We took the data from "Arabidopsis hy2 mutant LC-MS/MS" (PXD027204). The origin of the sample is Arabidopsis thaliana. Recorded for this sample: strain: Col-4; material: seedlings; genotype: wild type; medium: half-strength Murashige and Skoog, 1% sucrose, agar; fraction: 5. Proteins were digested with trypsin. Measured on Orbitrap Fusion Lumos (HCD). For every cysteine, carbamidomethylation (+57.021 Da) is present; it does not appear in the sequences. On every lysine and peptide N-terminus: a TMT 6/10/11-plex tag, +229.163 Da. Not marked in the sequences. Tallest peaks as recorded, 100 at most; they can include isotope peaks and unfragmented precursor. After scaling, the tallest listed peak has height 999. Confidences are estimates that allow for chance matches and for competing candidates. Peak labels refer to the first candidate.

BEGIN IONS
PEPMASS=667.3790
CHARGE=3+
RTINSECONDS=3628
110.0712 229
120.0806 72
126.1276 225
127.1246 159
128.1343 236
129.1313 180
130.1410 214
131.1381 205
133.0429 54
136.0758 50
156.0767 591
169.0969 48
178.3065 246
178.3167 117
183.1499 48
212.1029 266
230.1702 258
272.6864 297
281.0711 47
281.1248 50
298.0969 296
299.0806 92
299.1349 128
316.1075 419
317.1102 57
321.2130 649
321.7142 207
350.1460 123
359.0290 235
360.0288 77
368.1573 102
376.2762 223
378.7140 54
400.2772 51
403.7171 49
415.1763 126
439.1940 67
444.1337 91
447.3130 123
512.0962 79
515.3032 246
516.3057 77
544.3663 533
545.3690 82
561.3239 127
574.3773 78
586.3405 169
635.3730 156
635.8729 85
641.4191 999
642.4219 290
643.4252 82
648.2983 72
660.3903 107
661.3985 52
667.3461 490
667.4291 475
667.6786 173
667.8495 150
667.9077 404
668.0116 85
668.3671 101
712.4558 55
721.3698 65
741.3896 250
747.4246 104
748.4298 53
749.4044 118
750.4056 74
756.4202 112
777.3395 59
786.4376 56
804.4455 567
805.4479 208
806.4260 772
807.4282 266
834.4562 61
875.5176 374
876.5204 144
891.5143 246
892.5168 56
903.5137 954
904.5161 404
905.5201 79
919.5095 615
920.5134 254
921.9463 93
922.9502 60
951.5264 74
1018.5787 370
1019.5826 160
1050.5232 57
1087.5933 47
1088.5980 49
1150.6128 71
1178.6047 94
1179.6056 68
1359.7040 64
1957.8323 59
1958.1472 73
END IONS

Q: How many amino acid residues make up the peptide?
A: Residue count: 16.

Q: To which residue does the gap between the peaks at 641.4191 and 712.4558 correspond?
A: A difference of 71.0367 is observed; it matches alanine (A), residue mass 71.0371.

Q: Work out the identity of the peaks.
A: 120.0806: F immonium | 126.1276: tag reporter | 127.1246: tag reporter | 128.1343: tag reporter | 129.1313: tag reporter | 130.1410: tag reporter | 131.1381: tag reporter | 230.1702: tag ion | 272.6864: y3++ | 281.1248: internal PNS-H2O | 299.1349: internal PNS | 321.2130: y4++ | 321.7142: y4++ M+1 | 376.2762: y1 | 447.3130: y2 | 544.3663: y3 | 545.3690: y3 M+1 | 561.3239: b3 | 641.4191: y4 | 642.4219: y4 M+1 | 643.4252: y4 M+2 | 660.3903: b4 | 661.3985: b4 M+1 | 712.4558: y5 | 747.4246: b5 | 748.4298: b5 M+1 | 786.4376: b6-H2O | 804.4455: b6 | 805.4479: b6 M+1 | 875.5176: a7 | 876.5204: a7 M+1 | 903.5137: b7 | 904.5161: b7 M+1 | 905.5201: b7 M+2 | 1359.7040: b12

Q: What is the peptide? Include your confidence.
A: {"PSFVSGVPNSSAPPAK": 0.99}

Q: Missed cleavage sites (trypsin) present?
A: No.

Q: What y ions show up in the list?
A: y1, y2, y3, y4 and y5.

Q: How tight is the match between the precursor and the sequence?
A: Using the theoretical m/z of 667.3788, one obtains an error of +0.4 ppm.

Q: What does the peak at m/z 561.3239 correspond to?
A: Assignment for m/z 561.3239: b3, i.e. the first 3 residues (PSF), charge 1+.